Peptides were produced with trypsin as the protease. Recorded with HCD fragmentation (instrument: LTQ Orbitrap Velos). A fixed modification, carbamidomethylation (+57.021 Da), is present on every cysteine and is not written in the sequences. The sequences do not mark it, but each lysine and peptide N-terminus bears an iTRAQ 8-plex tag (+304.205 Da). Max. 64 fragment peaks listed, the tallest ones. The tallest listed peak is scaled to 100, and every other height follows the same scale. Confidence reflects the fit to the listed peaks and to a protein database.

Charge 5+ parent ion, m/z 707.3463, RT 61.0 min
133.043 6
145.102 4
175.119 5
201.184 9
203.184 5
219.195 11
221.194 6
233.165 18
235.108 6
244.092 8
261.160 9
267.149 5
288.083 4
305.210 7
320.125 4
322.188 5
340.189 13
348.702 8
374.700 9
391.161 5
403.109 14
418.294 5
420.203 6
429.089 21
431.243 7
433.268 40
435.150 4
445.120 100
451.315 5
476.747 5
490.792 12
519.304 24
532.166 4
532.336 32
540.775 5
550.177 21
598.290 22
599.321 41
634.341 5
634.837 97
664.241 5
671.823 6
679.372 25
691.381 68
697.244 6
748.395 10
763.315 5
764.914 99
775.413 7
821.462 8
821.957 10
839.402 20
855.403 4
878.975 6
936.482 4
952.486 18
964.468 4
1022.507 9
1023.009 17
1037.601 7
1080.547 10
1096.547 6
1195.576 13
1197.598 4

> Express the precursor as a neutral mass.
Mass (neutral) 3531.695 Da, computed as (m/z − 1.00728) × 5.

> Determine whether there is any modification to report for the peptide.
Yes. The peptide carries the following: oxidation on M3.

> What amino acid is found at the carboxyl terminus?
Residue: arginine (R).

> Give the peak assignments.
764.91 y10^2 | 634.84 y8^2 | 691.38 y9^2 | 599.32 y7^2 | 433.27 b1 | 532.34 b2 | 679.37 b3 | 519.30 y6^2 | 839.40 b4 | 952.49 b5 | 233.17 IF-CO internal | 1023.01 y15^2 isotope | 403.11 GDDD internal | 1195.58 b7 | 490.79 y5^2 | 821.96 y11^2 isotope | 1080.55 b6 | 261.16 IF internal | 1022.51 y15^2 | 244.09 QD internal | 821.46 y11^2 | 305.21 tag ion | 775.41 b4-CH4SO | 1037.60 y6 | 133.04 imm(C(cam)) | 878.98 y12^2 | 391.16 QDF internal | 175.12 y1 | 322.19 y2 | 288.08 GDD internal | 320.13 FGD internal | 435.15 FGDD internal | 936.48 y13^2

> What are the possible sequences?
QVM(ox)CLQDFFGDDDIFIACGPEKFR, confident, 99%